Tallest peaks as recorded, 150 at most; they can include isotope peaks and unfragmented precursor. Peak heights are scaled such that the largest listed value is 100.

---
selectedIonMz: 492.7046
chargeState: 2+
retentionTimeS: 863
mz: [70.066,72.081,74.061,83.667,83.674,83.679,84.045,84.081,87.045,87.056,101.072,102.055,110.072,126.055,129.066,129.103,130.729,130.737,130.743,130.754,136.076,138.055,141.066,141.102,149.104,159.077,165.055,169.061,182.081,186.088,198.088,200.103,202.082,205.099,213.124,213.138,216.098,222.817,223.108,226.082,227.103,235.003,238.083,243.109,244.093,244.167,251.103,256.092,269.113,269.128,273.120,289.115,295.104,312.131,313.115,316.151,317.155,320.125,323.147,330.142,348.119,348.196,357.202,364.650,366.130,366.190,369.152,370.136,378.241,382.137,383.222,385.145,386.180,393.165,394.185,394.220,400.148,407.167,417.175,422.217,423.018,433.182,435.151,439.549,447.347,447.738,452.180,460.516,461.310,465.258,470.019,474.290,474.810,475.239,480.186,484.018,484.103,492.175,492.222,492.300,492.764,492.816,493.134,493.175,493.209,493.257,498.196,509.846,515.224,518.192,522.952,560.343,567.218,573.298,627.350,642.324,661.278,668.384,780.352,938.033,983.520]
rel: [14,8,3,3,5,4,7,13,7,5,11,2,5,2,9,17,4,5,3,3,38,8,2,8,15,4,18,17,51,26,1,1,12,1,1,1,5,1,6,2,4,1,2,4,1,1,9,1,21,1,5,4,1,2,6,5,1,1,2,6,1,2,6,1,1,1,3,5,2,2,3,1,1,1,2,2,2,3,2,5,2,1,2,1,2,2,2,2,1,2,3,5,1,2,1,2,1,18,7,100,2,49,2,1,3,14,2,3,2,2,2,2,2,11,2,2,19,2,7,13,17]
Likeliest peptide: GQSNQSNSY (confidence 99%)
Modifications: none
Elemental formula: C38H57N13O18
Calculated mass: 983.3945 Da
Error: +0.2 ppm
Cleavages seen: 5 of 8
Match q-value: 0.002
Species: Homo sapiens
Residues whose order the peaks leave open: G1-Q2, N4-Q5, S6-N7
Peak assignments: 84.045 -> Q-NH3 immonium, 87.056 -> N immonium, 101.072 -> Q immonium, 136.076 -> Y immonium, 169.061 -> b2-NH3, 182.081 -> y1, 186.088 -> b2, 251.103 -> y2-H2O, 256.092 -> b3-NH3, 269.113 -> y2, 273.120 -> b3, 289.115 -> internal-SNS, 312.131 -> internal-QSN-H2O, 330.142 -> internal-QSN, 366.130 -> y3-NH3, 369.152 -> b4-H2O, 370.136 -> b4-NH3, 417.175 -> internal-SNQS, 452.180 -> y4-H2O, 498.196 -> b5-NH3, 515.224 -> b5

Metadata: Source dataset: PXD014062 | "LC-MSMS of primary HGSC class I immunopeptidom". The sample was prepared from Homo sapiens. Sample details: material: ovarian tumor tissue; clinical group: high-grade serous ovarian carcinoma; extract: MHC class I immunoprecipitated peptides (W6/32). No protease was added before measurement. Instrument of acquisition: Q Exactive HF.